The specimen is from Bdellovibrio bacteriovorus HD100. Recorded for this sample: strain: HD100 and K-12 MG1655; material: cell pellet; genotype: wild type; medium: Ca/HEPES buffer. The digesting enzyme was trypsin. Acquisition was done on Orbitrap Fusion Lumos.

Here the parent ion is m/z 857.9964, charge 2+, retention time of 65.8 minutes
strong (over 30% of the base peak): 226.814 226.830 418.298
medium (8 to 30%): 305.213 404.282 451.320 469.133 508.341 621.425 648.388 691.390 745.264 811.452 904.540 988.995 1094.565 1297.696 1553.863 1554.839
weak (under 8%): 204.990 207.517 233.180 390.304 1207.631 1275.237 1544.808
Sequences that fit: {"(+304.21)-ITEYPADIGK(+304.21)": "almost certain"}
Modifications: a TMTpro tag on the N-terminus and a TMTpro tag on K10 | Molecular formula: C66[13C]14H129N13[15N]4O23 | Mass error: -0.9 ppm | From protein: Uncharacterized conserved (Bd1075, Q6MNZ7) | Organism: Bdellovibrio bacteriovorus
Peak assignments:
418.298: b1
904.540: y6
648.388: b3
811.452: b4
508.341: y2
1094.565: b7
451.320: y1
1297.696: y9
305.213: intact tag
621.425: y3
390.304: a1